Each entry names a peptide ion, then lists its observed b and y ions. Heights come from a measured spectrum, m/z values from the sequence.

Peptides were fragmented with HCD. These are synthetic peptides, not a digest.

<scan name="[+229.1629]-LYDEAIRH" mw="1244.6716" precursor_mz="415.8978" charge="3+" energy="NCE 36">
<MZ>156.077 213.135 248.653 312.178 343.254 425.262 496.299 506.318 621.345 625.342 740.369 750.387 821.424</MZ>
<intensity>450 60 50 210 990 370 380 450 1000 120 40 240 50</intensity>
<label>"y_1" "y_3++" "y_4++" "y_2" "b_1" "y_3" "y_4" "b_2" "b_3" "y_5" "y_6" "b_4" "b_5"</label>
</scan>

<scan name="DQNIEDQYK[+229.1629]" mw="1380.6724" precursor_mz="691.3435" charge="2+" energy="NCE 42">
<MZ>244.093 358.136 376.276 471.220 539.339 667.398 782.425 911.467 1024.551</MZ>
<intensity>1000 340 710 30 400 250 180 210 40</intensity>
<label>"b_2" "b_3" "y_1" "b_4" "y_2" "y_3" "y_4" "y_5" "y_6"</label>
</scan>

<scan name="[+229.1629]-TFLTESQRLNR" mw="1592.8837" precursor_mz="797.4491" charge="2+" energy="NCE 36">
<MZ>175.119 289.162 331.218 402.246 478.286 591.370 596.830 632.344 653.372 692.418 710.393 773.438 821.461 902.480 908.493 1003.528 1036.551 1116.612 1192.652 1263.680</MZ>
<intensity>1000 70 628 140 419 372 233 186 140 279 442 279 465 93 186 116 93 163 93 163</intensity>
<label>"y_1" "y_2" "b_1" "y_3" "b_2" "b_3" "b_8++" "y_10++" "b_9++" "b_4" "b_10++" "y_6" "b_5" "y_7" "b_6" "y_8" "b_7" "y_9" "b_8" "y_10"</label>
</scan>

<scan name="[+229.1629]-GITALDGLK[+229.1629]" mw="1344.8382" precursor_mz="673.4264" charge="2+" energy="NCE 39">
<MZ>287.192 376.276 400.276 489.360 501.323 546.381 572.361 661.408 685.445 774.492 800.472 845.529 857.493 946.577 970.577 1059.661</MZ>
<intensity>440 690 450 80 330 1000 370 280 210 170 620 140 140 180 100 40</intensity>
<label>"b_1" "y_1" "b_2" "y_2" "b_3" "y_3" "b_4" "y_4" "b_5" "y_5" "b_6" "y_6" "b_7" "y_7" "b_8" "y_8"</label>
</scan>

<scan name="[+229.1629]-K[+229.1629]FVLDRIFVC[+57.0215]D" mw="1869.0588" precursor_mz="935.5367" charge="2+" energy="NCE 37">
<MZ>294.075 393.144 531.342 587.428 609.392 665.934 734.497 739.468 789.003 809.397 833.565 869.018 924.424 946.649 1037.508 1061.676 1136.577 1283.645</MZ>
<intensity>350 60 460 420 310 50 150 210 200 1000 140 100 50 60 90 450 80 180</intensity>
<label>"y_2" "y_3" "b_5++" "b_1" "b_6++" "b_7++" "b_2" "b_8++" "b_9++" "y_6" "b_3" "b_10++" "y_7" "b_4" "y_8" "b_5" "y_9" "y_10"</label>
</scan>

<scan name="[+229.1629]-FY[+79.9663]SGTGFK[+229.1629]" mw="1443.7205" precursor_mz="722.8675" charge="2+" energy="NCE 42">
<MZ>376.276 377.239 523.344 580.366 620.268 681.413 707.300 738.435 764.322 825.467 865.369 922.391 1068.496 1069.459</MZ>
<intensity>940 1000 230 410 240 150 100 200 110 230 40 80 60 90</intensity>
<label>"y_1" "b_1" "y_2" "y_3" "b_2" "y_4" "b_3" "y_5" "b_4" "y_6" "b_5" "b_6" "y_7" "b_7"</label>
</scan>

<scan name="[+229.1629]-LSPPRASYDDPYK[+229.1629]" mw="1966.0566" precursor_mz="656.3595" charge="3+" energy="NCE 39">
<MZ>318.700 343.254 376.276 390.750 426.269 430.286 469.785 527.339 539.339 551.316 608.830 636.392 666.343 672.343 714.870 751.419 769.396 812.912 866.446 1116.541 1187.578 1216.652 1331.679</MZ>
<intensity>50 220 410 90 10 310 20 20 170 20 370 1000 760 10 10 100 30 40 30 10 10 20 40</intensity>
<label>"y_3++" "b_1" "y_1" "b_5++" "b_6++" "b_2" "b_7++" "b_3" "y_2" "b_8++" "b_9++" "y_3" "b_10++" "y_9++" "b_11++" "y_4" "y_11++" "y_12++" "y_5" "y_7" "y_8" "b_9" "b_10"</label>
</scan>

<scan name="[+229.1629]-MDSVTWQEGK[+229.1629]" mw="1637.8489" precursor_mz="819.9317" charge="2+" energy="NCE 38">
<MZ>361.211 376.276 433.297 476.238 562.340 563.270 662.338 690.398 763.386 876.478 949.465 977.525 1077.524 1163.626 1206.566 1278.653</MZ>
<intensity>250 350 610 1000 370 550 410 330 440 280 140 270 130 110 90 80</intensity>
<label>"b_1" "y_1" "y_2" "b_2" "y_3" "b_3" "b_4" "y_4" "b_5" "y_5" "b_6" "y_6" "b_7" "y_8" "b_8" "y_9"</label>
</scan>

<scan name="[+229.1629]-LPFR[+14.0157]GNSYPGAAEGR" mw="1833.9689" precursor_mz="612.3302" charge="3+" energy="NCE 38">
<MZ>175.119 232.140 329.169 343.254 361.183 379.250 432.220 440.307 503.257 508.298 560.279 587.375 589.830 638.356 657.331 666.867 702.385 737.904 746.868 802.425 820.395 830.936 907.427 1021.470 1078.491 1178.652</MZ>
<intensity>280 750 310 520 30 70 60 30 70 150 240 220 270 30 1000 220 500 280 650 340 130 170 70 30 130 50</intensity>
<label>"y_1" "y_2" "y_7++" "b_1" "y_3" "b_4++" "y_4" "b_2" "y_5" "b_7++" "y_6" "b_3" "b_8++" "b_9++" "y_7" "b_10++" "b_11++" "b_12++" "y_14++" "b_13++" "y_8" "b_14++" "y_9" "y_10" "y_11" "b_8"</label>
</scan>

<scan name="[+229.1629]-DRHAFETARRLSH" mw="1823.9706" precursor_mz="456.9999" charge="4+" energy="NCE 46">
<MZ>156.077 243.109 251.153 319.682 345.197 355.201 396.548 420.744 428.735 438.569 485.265 493.256 494.268 501.298 512.294 528.297 543.780 579.299 594.318 668.395</MZ>
<intensity>1000 130 250 120 590 190 40 20 150 70 110 190 80 100 50 30 80 80 160 40</intensity>
<label>"y_1" "y_2" "b_2++" "b_3++" "b_1" "b_4++" "y_10+++" "y_7++" "b_5++" "b_9+++" "y_8++" "b_6++" "y_12+++" "b_2" "y_4" "b_11+++" "b_7++" "b_8++" "y_10++" "y_5"</label>
</scan>

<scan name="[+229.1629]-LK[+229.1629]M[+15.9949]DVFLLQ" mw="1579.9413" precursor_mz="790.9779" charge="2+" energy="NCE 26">
<MZ>147.076 260.160 343.254 481.791 520.313 531.325 604.859 661.401 717.943 962.575 1061.643 1208.711 1238.702 1321.795 1434.880</MZ>
<intensity>70 70 10 120 20 60 190 700 1000 20 30 40 10 50 30</intensity>
<label>"y_1" "y_2" "b_1" "b_4++" "y_4" "b_5++" "b_6++" "b_7++" "b_8++" "b_4" "b_5" "b_6" "y_8" "b_7" "b_8"</label>
</scan>

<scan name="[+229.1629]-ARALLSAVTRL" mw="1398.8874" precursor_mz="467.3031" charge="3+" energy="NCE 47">
<MZ>132.102 229.158 264.676 288.203 301.207 321.218 377.760 389.251 421.276 456.795 488.319 506.329 528.346 550.351 559.356 641.430 646.388 754.514 759.472 841.546 872.556 912.583 943.594</MZ>
<intensity>111 1000 185 130 352 148 204 204 871 667 241 130 74 19 241 56 1000 56 333 167 74 185 74</intensity>
<label>"y_1" "b_2++" "b_3++" "y_2" "b_1" "b_4++" "b_5++" "y_3" "b_6++" "b_7++" "y_4" "b_8++" "b_3" "y_10++" "y_5" "b_4" "y_6" "b_5" "y_7" "b_6" "y_8" "b_7" "y_9"</label>
</scan>

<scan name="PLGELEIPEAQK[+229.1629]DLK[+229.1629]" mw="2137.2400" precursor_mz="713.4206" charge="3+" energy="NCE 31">
<MZ>211.144 268.166 376.276 397.208 489.360 510.292 545.355 580.874 604.387 639.335 645.395 693.922 750.464 752.419 814.985 871.527 936.048 964.559 1021.101 1386.836</MZ>
<intensity>90 50 30 120 60 50 20 60 10 130 20 1000 200 80 240 170 40 340 60 50</intensity>
<label>"b_2" "b_3" "y_1" "b_4" "y_2" "b_5" "y_5++" "y_6++" "y_3" "b_6" "y_7++" "y_8++" "y_9++" "b_7" "y_10++" "y_11++" "y_12++" "y_13++" "y_14++" "y_8"</label>
</scan>

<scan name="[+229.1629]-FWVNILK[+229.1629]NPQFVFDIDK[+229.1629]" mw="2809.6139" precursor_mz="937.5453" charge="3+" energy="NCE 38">
<MZ>376.276 377.239 483.279 491.303 563.318 604.387 662.386 680.431 719.414 737.453 776.429 785.979 850.008 866.482 889.513 905.019 923.543 961.561 965.551 973.077 1002.597 1018.103 1046.611 1075.125 1104.125 1112.619 1124.659 1217.699 1218.180 1240.677 1337.730 1359.855 1451.773 1473.898 1809.031</MZ>
<intensity>1000 690 20 270 560 510 380 350 260 460 680 60 270 400 420 50 120 40 220 50 260 20 20 30 80 200 20 20 40 40 310 60 90 70 10</intensity>
<label>"y_1" "b_1" "y_6++" "y_2" "b_2" "y_3" "b_3" "b_7++" "y_4" "b_8++" "b_4" "b_9++" "b_10++" "y_5" "b_5" "y_11++" "b_11++" "y_12++" "y_6" "b_12++" "b_6" "y_13++" "b_13++" "y_14++" "b_14++" "y_7" "y_15++" "y_16++" "b_16++" "y_8" "y_9" "b_7" "y_10" "b_8" "y_11"</label>
</scan>